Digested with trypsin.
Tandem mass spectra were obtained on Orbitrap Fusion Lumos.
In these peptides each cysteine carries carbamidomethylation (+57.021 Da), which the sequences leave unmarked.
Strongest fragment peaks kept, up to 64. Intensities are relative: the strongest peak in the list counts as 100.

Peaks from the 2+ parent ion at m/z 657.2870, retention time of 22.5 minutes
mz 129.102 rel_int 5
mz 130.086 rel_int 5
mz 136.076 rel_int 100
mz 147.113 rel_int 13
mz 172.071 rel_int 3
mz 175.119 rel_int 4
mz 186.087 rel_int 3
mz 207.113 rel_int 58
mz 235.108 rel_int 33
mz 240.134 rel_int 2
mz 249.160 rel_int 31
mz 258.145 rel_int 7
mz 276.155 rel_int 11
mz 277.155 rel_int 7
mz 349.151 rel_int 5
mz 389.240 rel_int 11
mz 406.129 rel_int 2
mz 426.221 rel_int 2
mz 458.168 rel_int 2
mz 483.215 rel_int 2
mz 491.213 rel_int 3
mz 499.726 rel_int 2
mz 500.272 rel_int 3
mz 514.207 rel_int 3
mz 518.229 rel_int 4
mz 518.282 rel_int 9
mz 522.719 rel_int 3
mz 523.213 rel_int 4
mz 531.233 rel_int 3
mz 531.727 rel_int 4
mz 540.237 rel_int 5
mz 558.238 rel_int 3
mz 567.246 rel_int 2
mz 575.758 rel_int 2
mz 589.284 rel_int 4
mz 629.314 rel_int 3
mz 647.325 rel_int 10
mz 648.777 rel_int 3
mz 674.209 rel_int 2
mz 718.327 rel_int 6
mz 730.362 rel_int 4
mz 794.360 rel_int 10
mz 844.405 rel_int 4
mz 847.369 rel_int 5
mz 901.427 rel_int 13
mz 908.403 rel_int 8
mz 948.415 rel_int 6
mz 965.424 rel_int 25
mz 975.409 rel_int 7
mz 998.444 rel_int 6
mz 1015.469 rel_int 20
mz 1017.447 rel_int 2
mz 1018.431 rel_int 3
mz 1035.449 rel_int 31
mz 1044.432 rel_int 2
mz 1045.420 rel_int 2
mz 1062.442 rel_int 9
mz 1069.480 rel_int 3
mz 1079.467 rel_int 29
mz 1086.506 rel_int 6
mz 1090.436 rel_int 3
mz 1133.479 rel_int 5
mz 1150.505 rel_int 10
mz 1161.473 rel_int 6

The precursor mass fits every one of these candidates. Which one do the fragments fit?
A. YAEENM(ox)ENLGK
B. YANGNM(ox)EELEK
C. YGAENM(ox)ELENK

Candidate B: YANGNM(ox)EELEK. In terms of matched b and y ions, the counts are 6 for A, 15 for B and 3 for C.

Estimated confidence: very high
Peak identities: y1-H2O+ 129.10; y1-NH3+ 130.09; imm(Y) 136.08; y1+ 147.11; internal NG 172.07; internal AN 186.09; a2+ 207.11; b2+ 235.11; y2-H2O+ 258.15; y2+ 276.16; b3+ 349.15; y3+ 389.24; internal M(ox)EE 406.13; y8++ 483.22; y4-H2O+ 500.27; y4+ 518.28; y9-H2O++ 531.23; y9-NH3++ 531.73; y9++ 540.24; y10-NH3++ 567.25; y10++ 575.76; y5-H2O+ 629.31; y5+ 647.33; prec-NH3++ 648.78; y6-CH4SO+ 730.36; y6+ 794.36; y7-CH4SO+ 844.41; y8-CH4SO+ 901.43; y7+ 908.40; y8+ 965.42; y9-CH4SO+ 1015.47; y9-NH3+ 1062.44; y9+ 1079.47; y10-CH4SO+ 1086.51; y10-NH3+ 1133.48; y10+ 1150.51
Apparently also in the isolation window: YISTEEYNHR, charge 2, m/z 656.30; its peaks: y1+ 175.12; b2+ 277.16; y3+ 426.22; y4+ 589.28; y5+ 718.33; y6+ 847.37; y7+ 948.42; y8+ 1035.45